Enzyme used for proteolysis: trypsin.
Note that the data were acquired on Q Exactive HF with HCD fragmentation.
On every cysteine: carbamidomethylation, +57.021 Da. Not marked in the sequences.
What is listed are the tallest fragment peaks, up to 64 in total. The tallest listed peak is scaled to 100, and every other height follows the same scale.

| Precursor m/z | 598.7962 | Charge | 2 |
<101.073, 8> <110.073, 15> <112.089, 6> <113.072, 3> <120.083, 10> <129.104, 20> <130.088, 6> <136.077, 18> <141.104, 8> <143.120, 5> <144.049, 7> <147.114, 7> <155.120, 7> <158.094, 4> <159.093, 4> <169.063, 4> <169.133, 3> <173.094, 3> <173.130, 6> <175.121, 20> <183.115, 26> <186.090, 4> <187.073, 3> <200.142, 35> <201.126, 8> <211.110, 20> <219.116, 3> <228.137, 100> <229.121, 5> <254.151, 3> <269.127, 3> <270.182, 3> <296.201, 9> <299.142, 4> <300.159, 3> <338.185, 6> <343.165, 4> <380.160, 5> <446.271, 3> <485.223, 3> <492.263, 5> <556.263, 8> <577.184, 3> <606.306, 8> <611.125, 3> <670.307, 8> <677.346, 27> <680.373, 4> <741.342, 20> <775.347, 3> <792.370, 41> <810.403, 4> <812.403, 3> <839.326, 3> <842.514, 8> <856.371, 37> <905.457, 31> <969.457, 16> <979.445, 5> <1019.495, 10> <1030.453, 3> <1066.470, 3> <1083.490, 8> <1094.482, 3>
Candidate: INIDANAM[Oxidation]YR, probability 90%
Formula: C50H81N15O17S
Share of listed intensity explained: 68%
Bonds covered: 9 of 9
Precursor neutral mass: 1195.578 Da
Marked peaks: 228.137 -> b2; 792.370 -> y7-CH4SO; 856.371 -> y7; 200.142 -> a2; 905.457 -> y8-CH4SO; 677.346 -> y6-CH4SO; 211.110 -> b2-NH3; 741.342 -> y6; 175.121 -> y1; 136.077 -> Y immonium; 969.457 -> y8; 1019.495 -> y9-CH4SO; 606.306 -> y5-CH4SO; 1083.490 -> y9; 201.126 -> int. ID-CO; 556.263 -> y4; 670.307 -> y5; 338.185 -> y2; 112.089 -> R-NH3 immonium; 229.121 -> int. ID; 492.263 -> y4-CH4SO; 343.165 -> int. NID; 186.090 -> int. AN; 158.094 -> y1-NH3; 485.223 -> y3; 1066.470 -> y9-NH3; 300.159 -> int. IDA; 187.073 -> int. DA